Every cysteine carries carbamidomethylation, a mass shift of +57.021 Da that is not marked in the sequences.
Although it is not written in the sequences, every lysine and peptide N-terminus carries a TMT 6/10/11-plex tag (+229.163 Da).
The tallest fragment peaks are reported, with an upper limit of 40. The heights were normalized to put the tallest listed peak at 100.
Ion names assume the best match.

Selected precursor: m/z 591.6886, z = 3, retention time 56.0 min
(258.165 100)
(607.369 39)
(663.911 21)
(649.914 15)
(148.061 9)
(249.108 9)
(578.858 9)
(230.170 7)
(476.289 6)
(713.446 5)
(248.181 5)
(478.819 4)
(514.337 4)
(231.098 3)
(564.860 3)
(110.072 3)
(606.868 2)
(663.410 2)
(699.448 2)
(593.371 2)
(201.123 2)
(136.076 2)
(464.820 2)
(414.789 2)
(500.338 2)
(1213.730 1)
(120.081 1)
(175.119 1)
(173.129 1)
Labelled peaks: 607.369: b7 2+, 663.911: b8 2+, 148.061: y1, 249.108: y2, 578.858: b6 2+, 230.170: cleaved tag, 713.446: b9 2+, 478.819: b4 2+, 514.337: b5 2+, 231.098: y2-H2O, 201.123: internal VT, 414.789: b3 2+, 1213.730: b7, 173.129: internal VT-CO
Putative peptide: LKQQAEGLVVTE (confidence 0.99)
Formula: C73[13C]8H139N17[15N]2O24; Monoisotopic mass: 1772.0449 Da; Backbone bonds with an ion: 9 of 11; From protein: Small ribosomal subunit protein bS1 (rpsA, P46228); Residues whose order the peaks leave open: L1-Q3

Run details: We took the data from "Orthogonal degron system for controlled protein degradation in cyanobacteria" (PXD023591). The biological source of the sample is Synechococcus elongatus PCC 7942 = FACHB-805. Sample conditions: strain: PCC 7942; method: TMT labelling, nanoLC-MS/MS Q Exactive HF-X, HCD DDA; mixed conditions: uninduced, 2 h induced, 4 h induced degron system (3 replicates each). The peptides result from digestion with trypsin.